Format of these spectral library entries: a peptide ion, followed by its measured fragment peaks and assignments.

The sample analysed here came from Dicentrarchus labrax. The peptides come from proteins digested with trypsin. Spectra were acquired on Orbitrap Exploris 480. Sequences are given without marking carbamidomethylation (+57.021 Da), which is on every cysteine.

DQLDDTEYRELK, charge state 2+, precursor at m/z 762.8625
129.066	14	?
129.102	41	y1-H2O
130.086	18	y1-NH3
133.061	41	?
136.076	16	imm Y
147.113	54	y1
216.097	12	a2
217.081	20	?
244.093	95	b2
260.140	34	?
260.196	48	y2
288.134	74	?
312.155	16	?
361.244	88	?
385.150	12	?
403.161	72	?
458.263	12	?
460.181	11	?
476.274	82	?
486.198	69	?
504.209	100	?
571.288	15	?
581.272	14	?
589.299	28	?
599.282	43	?
617.293	24	?
641.319	16	y10 2+
662.351	16	?
696.839	14	y11-NH3 2+
705.348	10	y11 2+
708.404	15	y5
719.374	22	?
731.869	15	?
745.388	50	?
754.353	10	precursor-NH3 2+
938.495	21	y7
1053.521	26	y8
1168.549	47	y9
1265.538	11	b10
1281.630	37	y10
Assignment confidence: 99%